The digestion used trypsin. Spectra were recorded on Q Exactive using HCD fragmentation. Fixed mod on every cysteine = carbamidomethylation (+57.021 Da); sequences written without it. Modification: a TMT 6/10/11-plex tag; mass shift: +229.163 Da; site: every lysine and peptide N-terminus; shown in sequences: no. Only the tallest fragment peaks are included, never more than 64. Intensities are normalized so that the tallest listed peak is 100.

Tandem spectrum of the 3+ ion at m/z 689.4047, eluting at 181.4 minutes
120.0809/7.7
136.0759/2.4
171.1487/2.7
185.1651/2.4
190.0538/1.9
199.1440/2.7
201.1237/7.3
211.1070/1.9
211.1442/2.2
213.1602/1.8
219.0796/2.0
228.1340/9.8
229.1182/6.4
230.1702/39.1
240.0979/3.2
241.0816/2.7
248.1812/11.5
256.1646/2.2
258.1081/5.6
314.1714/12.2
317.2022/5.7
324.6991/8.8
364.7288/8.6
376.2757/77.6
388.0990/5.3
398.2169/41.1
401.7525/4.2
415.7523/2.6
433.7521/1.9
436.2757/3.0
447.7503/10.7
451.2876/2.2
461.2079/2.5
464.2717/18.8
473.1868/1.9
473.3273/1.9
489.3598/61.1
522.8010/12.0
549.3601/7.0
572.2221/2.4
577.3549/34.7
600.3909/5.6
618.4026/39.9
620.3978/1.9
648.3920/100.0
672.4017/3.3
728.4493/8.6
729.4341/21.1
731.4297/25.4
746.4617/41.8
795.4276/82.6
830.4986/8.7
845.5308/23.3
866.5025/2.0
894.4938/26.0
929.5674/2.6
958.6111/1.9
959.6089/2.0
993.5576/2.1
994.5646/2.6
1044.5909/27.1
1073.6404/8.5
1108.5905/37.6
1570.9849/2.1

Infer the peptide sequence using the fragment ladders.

At charge 3+, a precursor m/z of 689.4047 gives a neutral mass of 2065.192 Da.

y series read C-terminus first; origin at water plus a proton (19.018):
y1 376.2757: +357.2579 = K(+229.16)
y2 489.3598: +113.0841 = L/I
y3 618.4026: +129.0428 = E
y4 746.4617: +128.0591 = Q
y5 845.5308: +99.0691 = V
y6 958.6111: +113.0803 = L/I
y7 1073.6404: +115.0293 = D
Taking the last y ion from MH+ leaves 992.56 = a gap, left open

Series: b; read from: N-terminus; start: a proton (1.007):
b1 317.2022: +316.1949 = S with the terminal +229.16
b2 464.2717: +147.0695 = F
b3 577.3549: +113.0832 = L/I
b4 648.3920: +71.0371 = A
b5 795.4276: +147.0356 = M(+15.99)
b6 894.4938: +99.0662 = V
b7 993.5576: +99.0638 = V
b8 1108.5905: +115.0329 = D

The assignment is SFLAM[+15.9949]VVDIVQELK, and calculation gives its mass as 2065.190 Da. The ladders do not distinguish L from I.

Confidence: 99%
Interpreted peaks:
648.3920: b4
795.4276: b5
376.2757: y1
489.3598: y2
746.4617: y4
618.4026: y3
230.1702: tag ion
1108.5905: b8
577.3549: b3
1044.5909: b8-CH4SO
894.4938: b6
731.4297: b5-CH4SO
845.5308: y5
729.4341: y4-NH3
464.2717: b2
314.1714: internal VVD
228.1340: internal VQ
830.4986: b6-CH4SO
728.4493: y4-H2O
364.7288: y4-H2O(2+)
1073.6404: y7
120.0809: immonium F
201.1237: internal DI-CO
549.3601: a3
229.1182: internal DI
317.2022: b1
600.3909: y3-H2O
258.1081: internal QE
240.0979: internal QE-H2O
436.2757: a2
171.1487: internal VV-CO
199.1440: internal VV
929.5674: b7-CH4SO
994.5646: b7 iso1
461.2079: internal M[+15.9949]VVD
185.1651: internal IV-CO
993.5576: b7
219.0796: internal AM[+15.9949]
959.6089: y6 iso1
866.5025: y13-H2O(2+)
958.6111: y6
620.3978: a4
213.1602: internal IV